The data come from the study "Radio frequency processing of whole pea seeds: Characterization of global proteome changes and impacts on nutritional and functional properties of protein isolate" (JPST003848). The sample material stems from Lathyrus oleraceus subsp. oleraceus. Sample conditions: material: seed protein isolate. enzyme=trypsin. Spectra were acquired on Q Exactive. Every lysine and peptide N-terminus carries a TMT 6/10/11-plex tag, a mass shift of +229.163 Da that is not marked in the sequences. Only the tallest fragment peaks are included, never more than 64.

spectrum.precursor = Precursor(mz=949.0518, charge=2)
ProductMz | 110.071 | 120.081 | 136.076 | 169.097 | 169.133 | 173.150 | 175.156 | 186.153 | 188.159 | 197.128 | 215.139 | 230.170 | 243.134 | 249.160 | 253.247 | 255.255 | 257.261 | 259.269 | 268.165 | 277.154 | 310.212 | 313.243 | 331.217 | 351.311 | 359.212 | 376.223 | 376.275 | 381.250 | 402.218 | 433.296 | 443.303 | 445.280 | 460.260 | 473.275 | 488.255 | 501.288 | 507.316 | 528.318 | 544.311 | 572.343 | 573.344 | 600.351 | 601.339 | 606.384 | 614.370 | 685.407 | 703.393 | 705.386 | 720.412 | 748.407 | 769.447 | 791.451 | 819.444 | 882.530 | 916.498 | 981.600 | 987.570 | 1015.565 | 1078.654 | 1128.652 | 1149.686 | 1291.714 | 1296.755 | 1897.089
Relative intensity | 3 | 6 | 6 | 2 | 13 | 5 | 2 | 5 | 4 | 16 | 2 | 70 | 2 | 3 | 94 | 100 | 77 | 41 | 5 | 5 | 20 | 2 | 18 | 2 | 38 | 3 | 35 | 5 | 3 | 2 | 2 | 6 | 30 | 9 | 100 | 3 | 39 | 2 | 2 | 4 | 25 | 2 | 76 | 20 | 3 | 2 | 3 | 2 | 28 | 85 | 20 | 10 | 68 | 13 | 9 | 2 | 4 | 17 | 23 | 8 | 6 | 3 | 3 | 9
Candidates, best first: {"EELFAPVLYVMK": "confident, 99%"}
Modifications: only the fixed ones
Molecular formula: C85[13C]8H147N15[15N]2O22S
Error: +2.8 ppm
Bond coverage: 11 of 11
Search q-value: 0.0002
Observed mass: 1896.089 Da
Fragment assignments: imm F (120.081) | imm Y (136.076) | internal-AP (169.097) | internal-PV-CO (169.133) | internal-PV (197.128) | internal-EL-CO (215.139) | tag ion (230.170) | internal-EL (243.134) | internal-LY-CO (249.160) | internal-APV (268.165) | internal-LY (277.154) | internal-PVL (310.212) | a1 (331.217) | b1 (359.212) | internal-VLY (376.223) | y1 (376.275) | internal-APVL (381.250) | a2 (460.260) | internal-PVLY (473.275) | b2 (488.255) | y2 (507.316) | internal-PVLYV (572.343) | a3 (573.344) | b3 (601.339) | y3 (606.384) | a4 (720.412) | b4 (748.407) | y4 (769.447) | a5 (791.451) | b5 (819.444) | y5 (882.530) | b6 (916.498) | y6 (981.600) | a7 (987.570) | b7 (1015.565) | y7 (1078.654) | b8 (1128.652) | y8 (1149.686) | b9 (1291.714) | y9 (1296.755) | parent (1897.089)